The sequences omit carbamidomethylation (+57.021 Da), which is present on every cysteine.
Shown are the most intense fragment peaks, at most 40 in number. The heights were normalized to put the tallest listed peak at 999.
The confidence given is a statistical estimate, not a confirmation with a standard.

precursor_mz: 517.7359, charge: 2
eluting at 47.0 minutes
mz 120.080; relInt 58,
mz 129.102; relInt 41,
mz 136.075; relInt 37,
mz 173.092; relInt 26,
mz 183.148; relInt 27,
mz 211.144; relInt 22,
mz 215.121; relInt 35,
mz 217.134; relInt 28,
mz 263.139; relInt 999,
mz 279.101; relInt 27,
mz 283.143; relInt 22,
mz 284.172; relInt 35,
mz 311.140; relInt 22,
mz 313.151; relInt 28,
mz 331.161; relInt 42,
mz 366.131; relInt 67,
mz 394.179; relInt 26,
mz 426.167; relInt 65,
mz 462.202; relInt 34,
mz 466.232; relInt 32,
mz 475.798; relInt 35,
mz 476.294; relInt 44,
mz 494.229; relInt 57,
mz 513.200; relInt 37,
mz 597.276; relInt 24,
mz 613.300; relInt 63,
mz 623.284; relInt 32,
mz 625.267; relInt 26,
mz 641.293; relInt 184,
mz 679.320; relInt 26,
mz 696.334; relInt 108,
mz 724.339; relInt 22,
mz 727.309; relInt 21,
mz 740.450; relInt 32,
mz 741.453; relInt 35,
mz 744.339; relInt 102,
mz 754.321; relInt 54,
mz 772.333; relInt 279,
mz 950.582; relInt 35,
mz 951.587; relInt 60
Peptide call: KSDYFMPF (almost certain)
Mods: none; Calculated mass: 1033.4579 Da; Share of listed intensity explained: 75%; Backbone bonds with an ion: 4 of 7; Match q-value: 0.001; Precursor neutral mass: 1033.457 Da; Specificity: one end was not made by the enzyme
Explained peaks:
120.080 → F immonium
136.075 → Y immonium
263.139 → y2
283.143 → internal-YF-CO
311.140 → internal-YF
313.151 → b3-H2O
331.161 → b3
366.131 → internal-SDY
394.179 → y3
426.167 → internal-DYF
466.232 → a4
494.229 → b4
513.200 → internal-SDYF
613.300 → a5
623.284 → b5-H2O
641.293 → b5
744.339 → a6
754.321 → b6-H2O
772.333 → b6

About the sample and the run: Derived from Mus musculus. Sample details: material: liver; extract: carbamyl-lysine peptide immunoenrichment. The digestion used trypsin. Recorded with HCD fragmentation (instrument: Orbitrap Fusion Lumos).